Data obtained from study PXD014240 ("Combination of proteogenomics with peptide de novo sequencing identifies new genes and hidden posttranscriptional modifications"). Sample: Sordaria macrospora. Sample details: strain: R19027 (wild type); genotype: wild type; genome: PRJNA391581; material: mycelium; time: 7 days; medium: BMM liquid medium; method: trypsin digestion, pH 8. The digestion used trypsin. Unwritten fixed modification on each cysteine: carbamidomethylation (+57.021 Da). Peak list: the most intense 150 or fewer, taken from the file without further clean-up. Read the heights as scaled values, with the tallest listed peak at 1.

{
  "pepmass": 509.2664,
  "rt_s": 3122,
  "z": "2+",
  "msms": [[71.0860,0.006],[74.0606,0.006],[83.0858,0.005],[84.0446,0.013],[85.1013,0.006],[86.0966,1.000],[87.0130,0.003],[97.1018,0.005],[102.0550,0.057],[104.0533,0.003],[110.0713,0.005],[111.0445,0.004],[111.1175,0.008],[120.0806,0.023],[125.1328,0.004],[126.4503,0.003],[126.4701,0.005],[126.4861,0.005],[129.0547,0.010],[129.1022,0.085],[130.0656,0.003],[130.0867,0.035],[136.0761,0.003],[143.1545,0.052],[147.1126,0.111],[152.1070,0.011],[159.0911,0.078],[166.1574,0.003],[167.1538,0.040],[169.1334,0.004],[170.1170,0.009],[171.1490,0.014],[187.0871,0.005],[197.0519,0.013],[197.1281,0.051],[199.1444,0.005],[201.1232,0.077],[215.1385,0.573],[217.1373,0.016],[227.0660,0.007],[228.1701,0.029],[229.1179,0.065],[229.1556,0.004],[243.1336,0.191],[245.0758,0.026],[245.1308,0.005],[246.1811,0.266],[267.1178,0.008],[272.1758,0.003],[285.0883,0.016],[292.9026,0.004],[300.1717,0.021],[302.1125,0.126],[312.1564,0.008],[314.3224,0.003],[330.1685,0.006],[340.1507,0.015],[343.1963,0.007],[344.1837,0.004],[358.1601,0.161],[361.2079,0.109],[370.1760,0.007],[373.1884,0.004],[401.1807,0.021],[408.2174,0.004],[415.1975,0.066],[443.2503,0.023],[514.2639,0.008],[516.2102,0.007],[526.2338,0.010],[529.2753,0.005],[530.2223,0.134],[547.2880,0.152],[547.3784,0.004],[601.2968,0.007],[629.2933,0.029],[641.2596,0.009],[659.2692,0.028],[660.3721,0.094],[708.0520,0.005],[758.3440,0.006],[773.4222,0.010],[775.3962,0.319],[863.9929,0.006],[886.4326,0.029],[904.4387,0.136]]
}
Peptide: LEDIWDVK (0.99)
Mods: none
Chemical formula: C47H72N10O15
Precursor mass error: +0.4 ppm
Bonds covered: 7 of 7
Protein: inorganic diphosphatase (SMACR_08112, A0A8S8ZD25)
Residues: 222-229
Measured neutral mass: 1016.518 Da
Order not fixed by the main ion series: none
Explained peaks:
147.11	y1
246.18	y2
361.21	y3
547.29	y4
660.37	y5
775.40	y6
904.44	y7
243.13	b2
358.16	b3
129.10	y1-H2O
130.09	y1-NH3
228.17	y2-H2O
229.16	y2-NH3
343.20	y3-H2O
344.18	y3-NH3
529.28	y4-H2O
886.43	y7-H2O
340.15	b3-H2O
215.14	a2
330.17	a3
201.12	internal DI-CO
227.07	internal ED-H2O
229.12	internal DI
245.08	internal ED
272.18	internal IW-CO
300.17	internal IW
302.11	internal WD
401.18	internal WDV
415.20	internal DIW
514.26	internal IWDV
530.22	internal DIWD
84.04	imm(E-H2O)
86.10	imm(L/I)
102.06	imm(E)
159.09	imm(W)